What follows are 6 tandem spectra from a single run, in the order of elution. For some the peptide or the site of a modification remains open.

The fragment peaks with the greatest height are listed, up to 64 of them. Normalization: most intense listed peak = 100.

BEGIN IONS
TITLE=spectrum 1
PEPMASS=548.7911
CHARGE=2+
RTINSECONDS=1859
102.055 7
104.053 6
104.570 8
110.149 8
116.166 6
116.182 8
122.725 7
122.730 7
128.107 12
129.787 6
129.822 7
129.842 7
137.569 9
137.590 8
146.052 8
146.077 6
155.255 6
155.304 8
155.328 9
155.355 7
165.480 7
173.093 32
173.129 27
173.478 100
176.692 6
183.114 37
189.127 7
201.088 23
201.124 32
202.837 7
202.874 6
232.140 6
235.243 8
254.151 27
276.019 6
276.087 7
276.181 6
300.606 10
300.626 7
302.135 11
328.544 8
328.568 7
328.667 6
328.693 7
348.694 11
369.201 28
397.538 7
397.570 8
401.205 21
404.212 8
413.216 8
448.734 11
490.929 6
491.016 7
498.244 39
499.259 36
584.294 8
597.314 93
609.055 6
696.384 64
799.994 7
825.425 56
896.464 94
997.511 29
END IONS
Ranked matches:
1) VTAEVVEHGR	very strong, 99%
Modifications: none
Error: +0.3 ppm
Intensity explained: 64%
Organism: Nitratidesulfovibrio vulgaris
Residues whose order the peaks leave open: G9-R10
Fragment matches: [(102.055, "immonium E"), (173.093, "internal TA"), (173.129, "a2+"), (183.114, "b2-H2O+"), (201.088, "internal AE"), (201.124, "b2+"), (232.140, "y2+"), (254.151, "b3-H2O+"), (302.135, "internal TAE"), (348.694, "y6++"), (369.201, "y3+"), (401.205, "b4+"), (404.212, "y7-H2O++"), (413.216, "y7++"), (448.734, "y8++"), (498.244, "y4+"), (499.259, "y9++"), (597.314, "y5+"), (696.384, "y6+"), (825.425, "y7+"), (896.464, "y8+"), (997.511, "y9+")]

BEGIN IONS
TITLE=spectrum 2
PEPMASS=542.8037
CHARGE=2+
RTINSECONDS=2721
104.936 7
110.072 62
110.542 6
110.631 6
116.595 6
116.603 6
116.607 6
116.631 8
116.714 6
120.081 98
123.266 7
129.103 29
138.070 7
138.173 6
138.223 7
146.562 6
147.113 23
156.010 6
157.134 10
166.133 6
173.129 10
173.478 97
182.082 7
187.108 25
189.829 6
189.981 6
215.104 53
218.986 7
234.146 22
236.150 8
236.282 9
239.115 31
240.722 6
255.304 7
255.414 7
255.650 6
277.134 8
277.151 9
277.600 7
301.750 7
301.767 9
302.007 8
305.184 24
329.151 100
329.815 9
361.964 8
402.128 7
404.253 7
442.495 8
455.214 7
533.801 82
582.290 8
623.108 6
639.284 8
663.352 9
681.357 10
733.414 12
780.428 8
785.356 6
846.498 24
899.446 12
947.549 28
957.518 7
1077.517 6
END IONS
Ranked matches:
1) HTLTEVVASK	very strong, 99%
Modifications: none
Error: +0.4 ppm
Intensity explained: 36%
Organism: Nitratidesulfovibrio vulgaris
Residues whose order the peaks leave open: T4-E5
Fragment matches: [(110.072, "immonium H"), (129.103, "y1-H2O+"), (147.113, "y1+"), (234.146, "y2+"), (239.115, "b2+"), (305.184, "y3+"), (404.253, "y4+"), (533.801, "p-H2O++"), (582.290, "b5+"), (663.352, "b6-H2O+"), (681.357, "b6+"), (733.414, "y7+"), (780.428, "b7+"), (846.498, "y8+"), (947.549, "y9+")]

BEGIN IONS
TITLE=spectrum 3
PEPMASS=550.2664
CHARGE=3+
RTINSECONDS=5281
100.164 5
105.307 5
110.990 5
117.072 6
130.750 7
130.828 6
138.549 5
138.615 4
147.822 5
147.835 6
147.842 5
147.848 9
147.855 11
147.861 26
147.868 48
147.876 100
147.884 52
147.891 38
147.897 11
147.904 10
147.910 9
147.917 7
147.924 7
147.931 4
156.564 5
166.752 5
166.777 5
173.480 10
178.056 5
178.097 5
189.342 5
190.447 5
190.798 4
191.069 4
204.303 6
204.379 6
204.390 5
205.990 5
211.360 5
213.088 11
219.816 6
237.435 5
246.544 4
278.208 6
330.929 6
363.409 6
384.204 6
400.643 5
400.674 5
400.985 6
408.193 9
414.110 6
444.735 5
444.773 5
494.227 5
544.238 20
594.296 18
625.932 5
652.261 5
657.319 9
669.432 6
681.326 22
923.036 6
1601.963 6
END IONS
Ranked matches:
1) VHFC[+57.0215]LPDVSSVC[+57.0215]TK	strong, 90%
Modifications: carbamidomethylation on C4 and carbamidomethylation on C12
Error: +1.5 ppm
Intensity explained: 13%
Organism: Nitratidesulfovibrio vulgaris
Residues whose order the peaks leave open: V1-F3, P6-V8, S10-V11, C12-K14
Fragment matches: [(384.204, "b3+"), (408.193, "y3+"), (544.238, "b4+"), (594.296, "y5+"), (657.319, "b5+"), (681.326, "y6+")]

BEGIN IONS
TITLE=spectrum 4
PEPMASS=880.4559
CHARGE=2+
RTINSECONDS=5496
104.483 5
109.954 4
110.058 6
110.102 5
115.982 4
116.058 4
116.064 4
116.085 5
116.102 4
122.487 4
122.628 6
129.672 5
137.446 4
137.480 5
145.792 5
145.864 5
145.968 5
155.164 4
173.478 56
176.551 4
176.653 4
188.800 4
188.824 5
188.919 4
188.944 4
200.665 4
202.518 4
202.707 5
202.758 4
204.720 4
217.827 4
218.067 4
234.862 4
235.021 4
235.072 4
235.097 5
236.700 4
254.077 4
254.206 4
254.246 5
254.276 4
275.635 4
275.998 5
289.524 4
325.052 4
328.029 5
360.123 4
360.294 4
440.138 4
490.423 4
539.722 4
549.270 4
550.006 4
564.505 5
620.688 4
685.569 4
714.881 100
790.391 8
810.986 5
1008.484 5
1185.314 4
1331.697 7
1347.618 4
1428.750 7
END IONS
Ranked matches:
1) MSIPPLLGQAAYDEVR	weak, 60%
2) another sequence or form	weak, 40%
Fragment matches: [(714.881, "y13++"), (1008.484, "y9+"), (1331.697, "y12+"), (1428.750, "y13+")]

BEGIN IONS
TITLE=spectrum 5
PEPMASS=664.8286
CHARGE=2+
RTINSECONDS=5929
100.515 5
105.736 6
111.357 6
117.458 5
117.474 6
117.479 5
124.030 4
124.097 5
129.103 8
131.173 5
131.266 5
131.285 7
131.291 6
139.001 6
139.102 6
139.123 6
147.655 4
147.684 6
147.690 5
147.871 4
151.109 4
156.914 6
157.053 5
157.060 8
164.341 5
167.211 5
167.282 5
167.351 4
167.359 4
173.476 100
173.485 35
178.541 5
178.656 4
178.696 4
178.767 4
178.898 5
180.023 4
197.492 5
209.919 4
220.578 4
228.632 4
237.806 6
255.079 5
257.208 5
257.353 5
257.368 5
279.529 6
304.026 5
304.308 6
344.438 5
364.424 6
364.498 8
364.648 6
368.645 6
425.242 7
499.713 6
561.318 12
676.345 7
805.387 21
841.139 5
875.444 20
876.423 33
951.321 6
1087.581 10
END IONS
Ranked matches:
1) [-17.0265]-QLDIAEDSLWR	strong, 90%
Modifications: cyclisation to pyroglutamate on the N-terminus
Error: +1.4 ppm
Intensity explained: 14%
Organism: Nitratidesulfovibrio vulgaris
Residues whose order the peaks leave open: Q1-I4, S8-R11
Fragment matches: [(561.318, "y4+"), (676.345, "y5+"), (805.387, "y6+"), (876.423, "y7+")]

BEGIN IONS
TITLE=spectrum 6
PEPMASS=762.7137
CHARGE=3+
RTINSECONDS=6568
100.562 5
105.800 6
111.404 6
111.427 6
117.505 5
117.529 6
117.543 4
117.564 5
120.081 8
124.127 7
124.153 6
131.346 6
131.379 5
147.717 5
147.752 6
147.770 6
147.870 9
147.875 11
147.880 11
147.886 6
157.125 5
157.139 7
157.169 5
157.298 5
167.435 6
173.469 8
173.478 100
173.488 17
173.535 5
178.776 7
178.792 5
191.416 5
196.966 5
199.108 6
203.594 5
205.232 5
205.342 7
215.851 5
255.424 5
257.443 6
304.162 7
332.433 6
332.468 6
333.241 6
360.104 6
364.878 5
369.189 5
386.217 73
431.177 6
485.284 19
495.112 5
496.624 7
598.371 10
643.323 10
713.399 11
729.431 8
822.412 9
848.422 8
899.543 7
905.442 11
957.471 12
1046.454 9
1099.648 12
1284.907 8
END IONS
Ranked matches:
1) LQGMNVPPMITFDEDLVPGGR	strong, 90%
Modifications: none
Error: +0.4 ppm
Intensity explained: 27%
Organism: Nitratidesulfovibrio vulgaris
Residues whose order the peaks leave open: L1-V6, P7-F12, D13-E14, P18-R21
Fragment matches: [(120.081, "immonium F"), (360.104, "internal DED"), (369.189, "y4-NH3+"), (386.217, "y4+"), (485.284, "y5+"), (598.371, "y6+"), (643.323, "b6+"), (713.399, "y7+"), (822.412, "y15++"), (957.471, "y9+")]

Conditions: Sample organism: Nitratidesulfovibrio vulgaris str. Hildenborough. The study examines how the sulfonamide antibiotic sulfamethoxazole (SMX) affects the physiology and proteome of the sulfate-reducing bacterium Nitratidesulfovibrio vulgaris Hildenborough, which transforms SMX anaerobically. Triplicate cultures grown on hydrogen plus acetate with sulfate, with or without 100 µM SMX, and SMX cultures grown with lactate and sulfate were harvested in stationary phase for label-free shotgun proteomics. Cell pellets freeze-thaw lysed, deoxycholate, DTT/IAA, in-solution trypsin digestion, BSA spike, C18 ziptip desalting; nanoLC C18 120-min gradient, Orbitrap Fusion positive mode, CID MS2 in ion trap, label-free. The sample: strain: Hildenborough DSM 644; material: whole cell pellet; treatment: no sulfamethoxazole; dose: 0 µM; medium: hydrogen, acetate, sulfate; time: day 31, late stationary phase; extract: tryptic digest of crude extract. The digest was prepared with trypsin. The mass spectrometer used was Orbitrap Fusion, with HCD as the fragmentation method.